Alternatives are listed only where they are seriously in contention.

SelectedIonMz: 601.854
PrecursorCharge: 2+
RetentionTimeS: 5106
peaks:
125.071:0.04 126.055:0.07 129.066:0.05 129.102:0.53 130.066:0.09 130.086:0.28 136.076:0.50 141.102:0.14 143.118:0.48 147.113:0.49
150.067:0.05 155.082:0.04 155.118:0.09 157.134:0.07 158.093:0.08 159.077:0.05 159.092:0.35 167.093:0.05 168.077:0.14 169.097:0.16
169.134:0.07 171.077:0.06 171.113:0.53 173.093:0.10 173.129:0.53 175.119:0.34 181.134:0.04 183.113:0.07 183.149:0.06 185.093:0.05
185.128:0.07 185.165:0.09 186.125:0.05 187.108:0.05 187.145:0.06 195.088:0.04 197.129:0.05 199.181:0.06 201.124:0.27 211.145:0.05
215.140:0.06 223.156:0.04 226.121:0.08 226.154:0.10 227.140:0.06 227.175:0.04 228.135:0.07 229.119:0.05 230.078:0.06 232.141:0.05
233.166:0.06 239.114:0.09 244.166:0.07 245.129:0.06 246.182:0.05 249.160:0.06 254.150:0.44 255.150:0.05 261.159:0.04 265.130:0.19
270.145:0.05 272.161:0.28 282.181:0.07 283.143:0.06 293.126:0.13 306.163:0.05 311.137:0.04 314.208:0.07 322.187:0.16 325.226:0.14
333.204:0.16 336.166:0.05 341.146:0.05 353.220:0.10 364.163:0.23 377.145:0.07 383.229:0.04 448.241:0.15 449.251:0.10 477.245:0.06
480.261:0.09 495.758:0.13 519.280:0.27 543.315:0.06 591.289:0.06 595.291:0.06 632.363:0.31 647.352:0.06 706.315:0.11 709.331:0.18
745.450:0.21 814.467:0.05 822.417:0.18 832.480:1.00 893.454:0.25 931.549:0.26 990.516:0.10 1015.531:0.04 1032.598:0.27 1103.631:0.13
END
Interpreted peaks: 147.113 y1, 246.182 y2, 448.241 y4, 519.280 y5, 632.363 y6, 745.450 y7, 832.480 y8, 931.549 y9, 1032.598 y10, 1103.631 y11, 171.113 b2, 272.161 b3, 129.102 y1-H2O, 130.086 y1-NH3, 814.467 y8-H2O, 543.315 y11-H2O++, 254.150 b3-H2O, 353.220 b4-H2O, 143.118 a2, 244.166 a3, 314.208 int. SLL
Likeliest peptide: VATVSLLADSVK (0.99)
Elemental formula: C53H95N13O18
Monoisotopic mass: 1201.6918 Da
Explained intensity: 43%

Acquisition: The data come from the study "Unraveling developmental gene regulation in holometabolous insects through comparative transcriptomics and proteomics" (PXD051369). Sample organism: Bombyx mori. Sample details: material: whole animal; time: egg, freshly laid (white); stage: egg. Digestion was done with trypsin. Fragmentation by HCD; spectra measured on Orbitrap Exploris 480.